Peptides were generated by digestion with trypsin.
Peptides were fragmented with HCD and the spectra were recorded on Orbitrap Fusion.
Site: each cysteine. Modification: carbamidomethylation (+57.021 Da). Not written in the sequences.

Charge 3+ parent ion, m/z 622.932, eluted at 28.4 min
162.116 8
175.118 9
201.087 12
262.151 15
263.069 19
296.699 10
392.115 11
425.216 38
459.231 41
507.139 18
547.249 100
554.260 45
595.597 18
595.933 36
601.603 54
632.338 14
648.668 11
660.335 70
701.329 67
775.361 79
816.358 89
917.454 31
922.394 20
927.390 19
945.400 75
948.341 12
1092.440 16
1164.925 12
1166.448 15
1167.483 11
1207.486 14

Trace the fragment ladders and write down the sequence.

Precursor: m/z 622.932; charge: 3+; neutral mass: 1865.774 Da.

y ions read from the C-terminal end; the starting point is water plus a proton (19.018):
y1 175.118: +156.100 = R
y2 262.151: +87.033 = S
y3 425.216: +163.065 = Y
y4 554.260: +129.044 = E
y5 701.329: +147.069 = F
y6 816.358: +115.029 = D
y7 945.400: +129.042 = E
y8 1092.440: +147.040 = M(+15.99)
From the end of the y ladder to the whole peptide (MH+): 774.34 = an unread stretch

From a start of one proton (1.007), the b ions read from the N-terminal end:
b 547.249: +546.242 = an unread stretch
b 660.335: +113.086 = L/I
b 775.361: +115.026 = D
b 922.394: +147.033 = M(+15.99)

Together the steps give [546.242 Da]LDM(+15.99)EDFEYSR, with each open stretch written as its mass. L stands for leucine or isoleucine, which have the same mass.

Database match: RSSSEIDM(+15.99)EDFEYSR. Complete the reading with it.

RSSSE accounts for the 546.242 gap (calc. 546.240).
Calculated mass 1865.774 Da; observed 1865.774 Da.

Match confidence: 99%
Peak identities: 175.118 = y(1), 262.151 = y(2), 263.069 = int. DM(+15.99), 392.115 = int. DM(+15.99)E, 425.216 = y(3), 507.139 = int. DM(+15.99)ED, 547.249 = b(5), 554.260 = y(4), 601.603 = p-CH4SO 3+, 632.338 = a(6), 660.335 = b(6), 701.329 = y(5), 775.361 = b(7), 816.358 = y(6), 922.394 = b(8), 927.390 = y(7)-H2O, 945.400 = y(7), 1092.440 = y(8)